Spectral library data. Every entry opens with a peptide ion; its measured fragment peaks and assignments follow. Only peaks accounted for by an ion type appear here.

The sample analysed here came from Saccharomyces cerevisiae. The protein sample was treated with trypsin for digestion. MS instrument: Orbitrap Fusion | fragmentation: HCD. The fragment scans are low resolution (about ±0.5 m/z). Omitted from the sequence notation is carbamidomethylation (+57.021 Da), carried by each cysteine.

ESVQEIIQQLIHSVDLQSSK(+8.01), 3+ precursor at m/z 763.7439
    mass=137.11 | intensity=0.07 | ion=y1-18
    mass=155.10 | intensity=0.09 | ion=y1
    mass=199.07 | intensity=0.27 | ion=b2-18
    mass=217.05 | intensity=0.21 | ion=b2
    mass=242.09 | intensity=0.19 | ion=y2
    mass=298.11 | intensity=0.26 | ion=b3-18
    mass=329.13 | intensity=0.20 | ion=y3
    mass=426.20 | intensity=0.25 | ion=b4-18
    mass=427.05 | intensity=0.09 | ion=b4-18 iso1
    mass=439.28 | intensity=0.07 | ion=y4-18
    mass=444.11 | intensity=0.10 | ion=b4
    mass=457.17 | intensity=0.07 | ion=y4
    mass=555.18 | intensity=0.25 | ion=b5-18
    mass=556.10 | intensity=0.11 | ion=b5-18 iso1
    mass=561.42 | intensity=0.09 | ion=y10^2
    mass=570.27 | intensity=0.19 | ion=y5
    mass=571.29 | intensity=0.08 | ion=y5 iso1
    mass=573.22 | intensity=0.10 | ion=b5
    mass=617.97 | intensity=0.14 | ion=y11^2
    mass=658.99 | intensity=0.09 | ion=y17^3
    mass=682.08 | intensity=0.16 | ion=y12^2
    mass=685.38 | intensity=0.12 | ion=y6
    mass=746.10 | intensity=0.39 | ion=y13^2
    mass=784.45 | intensity=0.07 | ion=y7
    mass=802.61 | intensity=1.00 | ion=y14^2
    mass=859.15 | intensity=0.82 | ion=y15^2
    mass=871.44 | intensity=0.19 | ion=y8
    mass=872.41 | intensity=0.11 | ion=y8 iso1
    mass=923.71 | intensity=0.81 | ion=y16^2
    mass=987.76 | intensity=0.62 | ion=y17^2
    mass=1008.48 | intensity=0.27 | ion=y9
    mass=1009.36 | intensity=0.15 | ion=y9 iso1
    mass=1037.24 | intensity=0.11 | ion=y18^2
    mass=1121.56 | intensity=0.10 | ion=y10
    mass=1122.57 | intensity=0.06 | ion=y10 iso1
Posterior probability: 99%

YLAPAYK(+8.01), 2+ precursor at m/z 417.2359
    mass=155.09 | intensity=0.26 | ion=y1
    mass=249.03 | intensity=1.00 | ion=a2
    mass=277.13 | intensity=0.26 | ion=b2
    mass=318.18 | intensity=0.44 | ion=y2
    mass=348.11 | intensity=0.07 | ion=b3
    mass=389.13 | intensity=0.15 | ion=y3
    mass=390.17 | intensity=0.05 | ion=y3 iso1
    mass=486.29 | intensity=0.65 | ion=y4
    mass=487.21 | intensity=0.13 | ion=y4 iso1
    mass=516.22 | intensity=0.06 | ion=b5
    mass=557.27 | intensity=0.66 | ion=y5
    mass=558.22 | intensity=0.19 | ion=y5 iso1
    mass=670.39 | intensity=0.21 | ion=y6
    mass=671.37 | intensity=0.08 | ion=y6 iso1
Posterior probability: 99%

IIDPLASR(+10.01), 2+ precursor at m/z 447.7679
    mass=167.05 | intensity=0.08 | ion=y1-18
    mass=185.08 | intensity=0.08 | ion=y1
    mass=199.19 | intensity=0.56 | ion=a2
    mass=227.12 | intensity=0.17 | ion=b2
    mass=277.23 | intensity=0.20 | ion=y5^2
    mass=342.11 | intensity=0.24 | ion=b3
    mass=343.00 | intensity=0.58 | ion=y3
    mass=456.21 | intensity=0.07 | ion=y4
    mass=552.33 | intensity=0.11 | ion=b5
    mass=553.30 | intensity=1.00 | ion=y5
    mass=554.29 | intensity=0.24 | ion=y5 iso1
    mass=650.29 | intensity=0.07 | ion=y6-18
    mass=668.35 | intensity=0.77 | ion=y6
    mass=669.35 | intensity=0.21 | ion=y6 iso1
    mass=710.31 | intensity=0.08 | ion=b7
    mass=781.43 | intensity=0.20 | ion=y7
    mass=782.38 | intensity=0.10 | ion=y7 iso1
Posterior probability: 99%

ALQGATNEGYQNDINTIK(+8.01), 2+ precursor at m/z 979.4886
    mass=136.03 | intensity=0.51 | ion=imm. Y
    mass=155.03 | intensity=0.74 | ion=y1
    mass=157.10 | intensity=1.00 | ion=a2
    mass=185.07 | intensity=0.54 | ion=b2
    mass=268.09 | intensity=0.45 | ion=y2
    mass=285.10 | intensity=0.23 | ion=a3
    mass=313.10 | intensity=0.60 | ion=b3
    mass=369.20 | intensity=0.34 | ion=y3
    mass=370.19 | intensity=0.52 | ion=b4
    mass=413.20 | intensity=0.25 | ion=a5
    mass=423.18 | intensity=0.23 | ion=b5-18
    mass=441.22 | intensity=0.31 | ion=b5
    mass=483.26 | intensity=1.00 | ion=y4
    mass=484.29 | intensity=0.37 | ion=y4 iso1
    mass=524.18 | intensity=0.25 | ion=b6-18
    mass=542.23 | intensity=0.35 | ion=b6
    mass=596.28 | intensity=0.42 | ion=y5
    mass=711.32 | intensity=0.29 | ion=y6
    mass=825.35 | intensity=0.63 | ion=y7
    mass=826.43 | intensity=0.31 | ion=y7 iso1
    mass=953.45 | intensity=0.61 | ion=y8
    mass=1173.58 | intensity=0.66 | ion=y10
    mass=1174.52 | intensity=0.39 | ion=y10 iso1
Posterior probability: 99%

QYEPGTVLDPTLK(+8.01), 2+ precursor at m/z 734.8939
    mass=136.05 | intensity=0.19 | ion=imm. Y
    mass=155.02 | intensity=0.20 | ion=y1
    mass=264.10 | intensity=0.38 | ion=a2
    mass=268.20 | intensity=0.14 | ion=y2
    mass=274.09 | intensity=0.16 | ion=b2-18
    mass=275.09 | intensity=0.26 | ion=b2-17
    mass=292.05 | intensity=0.34 | ion=b2
    mass=403.14 | intensity=0.35 | ion=b3-18
    mass=421.12 | intensity=0.37 | ion=b3
    mass=422.15 | intensity=0.11 | ion=b3 iso1
    mass=466.31 | intensity=0.96 | ion=y4
    mass=467.22 | intensity=0.23 | ion=y4 iso1
    mass=524.90 | intensity=0.40 | ion=y10^2
    mass=564.40 | intensity=0.07 | ion=y5-17
    mass=581.33 | intensity=0.18 | ion=y5
    mass=589.26 | intensity=0.24 | ion=y11^2
    mass=694.32 | intensity=0.30 | ion=y6
    mass=695.44 | intensity=0.07 | ion=y6 iso1
    mass=726.03 | intensity=0.53 | ion=prec-18^2
    mass=793.45 | intensity=0.19 | ion=y7
    mass=894.51 | intensity=0.11 | ion=y8
    mass=951.56 | intensity=0.16 | ion=y9
    mass=985.45 | intensity=0.13 | ion=b9-18
    mass=1030.60 | intensity=0.15 | ion=y10-18
    mass=1048.58 | intensity=1.00 | ion=y10
    mass=1049.51 | intensity=0.50 | ion=y10 iso1
Posterior probability: 99%